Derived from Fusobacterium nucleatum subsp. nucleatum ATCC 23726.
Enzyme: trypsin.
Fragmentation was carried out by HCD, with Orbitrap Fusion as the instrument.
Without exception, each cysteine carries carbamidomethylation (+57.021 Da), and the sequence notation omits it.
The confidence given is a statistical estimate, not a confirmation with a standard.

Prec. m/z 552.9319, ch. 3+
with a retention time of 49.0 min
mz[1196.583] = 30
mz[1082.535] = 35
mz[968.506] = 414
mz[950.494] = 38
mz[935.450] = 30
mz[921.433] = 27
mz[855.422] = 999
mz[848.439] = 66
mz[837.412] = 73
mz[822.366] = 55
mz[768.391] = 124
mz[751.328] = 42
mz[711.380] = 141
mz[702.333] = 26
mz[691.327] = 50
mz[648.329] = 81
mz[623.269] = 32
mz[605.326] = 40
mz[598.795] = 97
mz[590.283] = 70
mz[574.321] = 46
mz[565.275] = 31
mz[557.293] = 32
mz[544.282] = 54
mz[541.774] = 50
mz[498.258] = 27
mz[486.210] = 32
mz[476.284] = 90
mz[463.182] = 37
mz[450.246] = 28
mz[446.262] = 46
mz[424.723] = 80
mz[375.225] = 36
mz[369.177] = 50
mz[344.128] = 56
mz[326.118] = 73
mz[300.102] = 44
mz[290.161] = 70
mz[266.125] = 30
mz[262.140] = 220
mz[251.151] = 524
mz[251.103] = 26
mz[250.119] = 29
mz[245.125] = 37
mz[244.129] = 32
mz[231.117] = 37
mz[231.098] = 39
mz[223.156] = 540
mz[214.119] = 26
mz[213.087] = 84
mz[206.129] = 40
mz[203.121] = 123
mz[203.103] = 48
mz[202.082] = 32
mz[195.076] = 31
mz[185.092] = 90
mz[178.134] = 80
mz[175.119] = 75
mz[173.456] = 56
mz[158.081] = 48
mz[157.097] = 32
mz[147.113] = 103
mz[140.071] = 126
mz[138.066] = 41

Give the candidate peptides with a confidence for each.
1. ETMVNSFHHQAIDK, probability 0.85
2. ETMVNSFHHQALDK, probability 0.10
Leucine and isoleucine cannot be told apart here.

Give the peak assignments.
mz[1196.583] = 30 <y10>
mz[1082.535] = 35 <y9>
mz[968.506] = 414 <unassigned>
mz[950.494] = 38 <unassigned>
mz[935.450] = 30 <unassigned>
mz[921.433] = 27 <unassigned>
mz[855.422] = 999 <unassigned>
mz[848.439] = 66 <y7>
mz[837.412] = 73 <unassigned>
mz[822.366] = 55 <unassigned>
mz[768.391] = 124 <unassigned>
mz[751.328] = 42 <unassigned>
mz[711.380] = 141 <y6>
mz[702.333] = 26 <unassigned>
mz[691.327] = 50 <unassigned>
mz[648.329] = 81 <y11 2+>
mz[623.269] = 32 <unassigned>
mz[605.326] = 40 <unassigned>
mz[598.795] = 97 <y10 2+>
mz[590.283] = 70 <y10-NH3 2+>
mz[574.321] = 46 <y5>
mz[565.275] = 31 <unassigned>
mz[557.293] = 32 <y5-NH3>
mz[544.282] = 54 <unassigned>
mz[541.774] = 50 <y9 2+>
mz[498.258] = 27 <y8 2+>
mz[486.210] = 32 <int NSFH>
mz[476.284] = 90 <unassigned>
mz[463.182] = 37 <unassigned>
mz[450.246] = 28 <int HQAI>
mz[446.262] = 46 <y4>
mz[424.723] = 80 <y7 2+>
mz[375.225] = 36 <y3>
mz[369.177] = 50 <unassigned>
mz[344.128] = 56 <b3-H2O>
mz[326.118] = 73 <unassigned>
mz[300.102] = 44 <unassigned>
mz[290.161] = 70 <unassigned>
mz[266.125] = 30 <unassigned>
mz[262.140] = 220 <y2>
mz[251.151] = 524 <unassigned>
mz[251.103] = 26 <unassigned>
mz[250.119] = 29 <unassigned>
mz[245.125] = 37 <unassigned>
mz[244.129] = 32 <y2-H2O>
mz[231.117] = 37 <unassigned>
mz[231.098] = 39 <b2>
mz[223.156] = 540 <unassigned>
mz[214.119] = 26 <unassigned>
mz[213.087] = 84 <b2-H2O>
mz[206.129] = 40 <unassigned>
mz[203.121] = 123 <unassigned>
mz[203.103] = 48 <a2>
mz[202.082] = 32 <unassigned>
mz[195.076] = 31 <unassigned>
mz[185.092] = 90 <unassigned>
mz[178.134] = 80 <unassigned>
mz[175.119] = 75 <unassigned>
mz[173.456] = 56 <unassigned>
mz[158.081] = 48 <unassigned>
mz[157.097] = 32 <unassigned>
mz[147.113] = 103 <y1>
mz[140.071] = 126 <unassigned>
mz[138.066] = 41 <unassigned>
Further peaks fit a co-eluting peptide: HLSYETISR (2+), giving y1 175.12, b2 251.15, y4 476.28, y5 605.33, y6 768.39, y7 855.42, y8 968.51